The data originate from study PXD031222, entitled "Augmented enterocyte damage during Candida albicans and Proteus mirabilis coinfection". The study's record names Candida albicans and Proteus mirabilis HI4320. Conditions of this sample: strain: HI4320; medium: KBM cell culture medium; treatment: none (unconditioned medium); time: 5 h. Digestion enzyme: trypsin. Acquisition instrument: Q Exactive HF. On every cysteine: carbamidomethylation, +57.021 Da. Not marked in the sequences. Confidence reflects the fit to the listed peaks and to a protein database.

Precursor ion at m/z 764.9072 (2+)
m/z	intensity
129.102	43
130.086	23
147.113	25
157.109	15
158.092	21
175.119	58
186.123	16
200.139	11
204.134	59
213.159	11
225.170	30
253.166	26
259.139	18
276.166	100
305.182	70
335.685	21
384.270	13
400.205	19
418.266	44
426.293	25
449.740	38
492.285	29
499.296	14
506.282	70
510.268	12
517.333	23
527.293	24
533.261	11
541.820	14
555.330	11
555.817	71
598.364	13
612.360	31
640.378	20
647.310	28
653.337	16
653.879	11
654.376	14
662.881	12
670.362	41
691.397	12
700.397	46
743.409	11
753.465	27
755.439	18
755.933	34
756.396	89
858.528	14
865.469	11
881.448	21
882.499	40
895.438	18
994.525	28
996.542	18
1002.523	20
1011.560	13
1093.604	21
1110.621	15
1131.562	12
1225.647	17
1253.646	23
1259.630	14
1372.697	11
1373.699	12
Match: RLQELLENQETR [very high]
Mods: none; Calculated mass: 1527.8005 Da; Mass error: -0.4 ppm; Intensity explained: 38%; Cleavages seen: 10 of 11; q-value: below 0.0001; Source protein: Type VI secretion system contractile sheath small subunit (PMI0749, B4ET61); Location: 141-152; Protein's organism: Proteus mirabilis; Precursor neutral mass: 1527.800 Da; Order not fixed by the main ion series: Q9-E10
Explained peaks: 157.109 (y(1)-H2O) | 158.092 (y(1)-NH3) | 175.119 (y(1)) | 253.166 (b(2)-NH3) | 259.139 (y(2)-NH3) | 276.166 (y(2)) | 499.296 (a(4)) | 510.268 (b(4)-NH3) | 527.293 (b(4)) | 533.261 (y(4)) | 640.378 (b(5)) | 647.310 (y(5)) | 753.465 (b(6)) | 756.396 (p-NH3++) | 865.469 (b(7)-NH3) | 882.499 (b(7)) | 996.542 (b(8)) | 1002.523 (y(8)) | 1131.562 (y(9)) | 1225.647 (a(10)) | 1253.646 (b(10)) | 1259.630 (y(10)) | 1372.697 (y(11)) | 1373.699 (y(11) iso1)
Another precursor seems to contribute: IRREDEVIVLTGK [z=2] - 147.113 (y(1)) | 204.134 (y(2)) | 305.182 (y(3)) | 418.266 (y(4)) | 426.293 (b(3)) | 517.333 (y(5)) | 670.362 (b(5)) | 858.528 (y(8)) | 1011.560 (b(8)) | 1110.621 (b(9))